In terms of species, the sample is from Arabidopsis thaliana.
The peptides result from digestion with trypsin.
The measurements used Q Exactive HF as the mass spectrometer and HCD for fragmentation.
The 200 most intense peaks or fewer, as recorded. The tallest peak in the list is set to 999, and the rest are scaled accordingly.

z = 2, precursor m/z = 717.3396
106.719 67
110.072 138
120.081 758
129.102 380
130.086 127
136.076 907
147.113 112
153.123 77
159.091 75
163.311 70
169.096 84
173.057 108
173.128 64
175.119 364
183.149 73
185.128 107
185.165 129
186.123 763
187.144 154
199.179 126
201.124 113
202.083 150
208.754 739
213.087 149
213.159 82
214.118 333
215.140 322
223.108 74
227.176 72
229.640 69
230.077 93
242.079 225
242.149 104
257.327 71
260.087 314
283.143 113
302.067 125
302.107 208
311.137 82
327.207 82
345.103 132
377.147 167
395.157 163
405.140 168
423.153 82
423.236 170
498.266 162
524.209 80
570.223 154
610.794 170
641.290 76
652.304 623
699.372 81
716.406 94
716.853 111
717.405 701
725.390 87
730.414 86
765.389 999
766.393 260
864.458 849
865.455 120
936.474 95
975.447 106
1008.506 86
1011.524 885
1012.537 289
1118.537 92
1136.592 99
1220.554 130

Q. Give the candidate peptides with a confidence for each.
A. N[+0.9840]GSYFVLNDTFR
Confidence in the match: 99%

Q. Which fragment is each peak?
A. 765.39 y6, 136.08 Y immonium, 1011.52 y8, 864.46 y7, 120.08 F immonium, 652.30 y5, 175.12 y1, 260.09 b3, 766.39 y6 13C, 242.08 b3-H2O, 423.24 y3, 405.14 b4-H2O, 395.16 a4, 570.22 b5, 202.08 ND-CO internal, 185.17 VL-CO internal, 865.46 y7 13C, 283.14 YF-CO internal, 173.06 b2, 230.08 ND internal, 423.15 b4, 311.14 YF internal, 213.16 VL internal

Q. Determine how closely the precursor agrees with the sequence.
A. The error is +1.6 ppm, given a calculated m/z of 717.3384.

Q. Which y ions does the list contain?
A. y1, y3, y5, y6, y7 and y8.